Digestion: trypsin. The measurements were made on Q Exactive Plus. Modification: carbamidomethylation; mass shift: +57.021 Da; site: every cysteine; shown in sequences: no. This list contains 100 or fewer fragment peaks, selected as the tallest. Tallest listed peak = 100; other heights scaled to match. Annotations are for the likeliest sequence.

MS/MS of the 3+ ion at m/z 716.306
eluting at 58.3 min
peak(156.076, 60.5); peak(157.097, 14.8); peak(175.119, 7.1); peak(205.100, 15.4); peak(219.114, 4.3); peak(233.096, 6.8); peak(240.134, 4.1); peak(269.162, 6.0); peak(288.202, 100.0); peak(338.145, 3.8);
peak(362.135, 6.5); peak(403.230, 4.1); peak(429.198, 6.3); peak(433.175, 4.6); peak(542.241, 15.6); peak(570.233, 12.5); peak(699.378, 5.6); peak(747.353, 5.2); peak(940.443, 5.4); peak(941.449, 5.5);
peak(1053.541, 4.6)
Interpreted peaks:
y1 156.076
y2 269.162
y6 747.353
b2 233.096
b3 362.135
b4 433.175
b5 570.233
a2 205.100
a5 542.241
internal EAH 338.145
Possible peptides:
- TMEAHPYSTMHNSNNYLH: very likely
PTMs: none; Formula: C91H131N27O30S2; Share of listed intensity explained: 46%; Backbone bonds with an ion: 7 of 17; Termini: one end was not made by the enzyme; Residues the ladder does not order: T1-M2, P6-N12, S13-Y16